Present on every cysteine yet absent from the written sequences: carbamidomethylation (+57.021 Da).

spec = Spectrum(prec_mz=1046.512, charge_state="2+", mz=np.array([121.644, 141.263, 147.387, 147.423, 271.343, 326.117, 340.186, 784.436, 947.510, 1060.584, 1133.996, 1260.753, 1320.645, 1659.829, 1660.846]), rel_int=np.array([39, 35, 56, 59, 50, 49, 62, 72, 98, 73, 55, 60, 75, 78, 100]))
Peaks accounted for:
- internal PEL, 340.19
- y7, 784.44
- y8, 947.51
- y9, 1060.58
- y11, 1320.65
- y14, 1659.83
Possible sequences:
- EMTAPELMELYSTHAQLK - strong
Modified residues: none; Formula: C91H146N22O30S2; Intensity explained: 48%; Bond coverage: 5 of 17; Neutral mass: 2091.009 Da; Order not shown by the fragments: E1-A4, P5-L7, M8-E9, S12-K18

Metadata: The study covers Spodoptera frugiperda and Trichoplusia ni. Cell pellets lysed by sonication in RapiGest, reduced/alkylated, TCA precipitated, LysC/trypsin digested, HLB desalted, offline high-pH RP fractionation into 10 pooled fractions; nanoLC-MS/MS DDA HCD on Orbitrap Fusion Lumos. Experimental condition: strain: High Five; material: cells; extract: tryptic peptides, high pH reversed-phase prefractionated; method: MaxQuant Andromeda peak list, HCD FTMS. Digestion protease: trypsin. Fragment m/z values are singly charged equivalents where a charge could be assigned, and as recorded otherwise.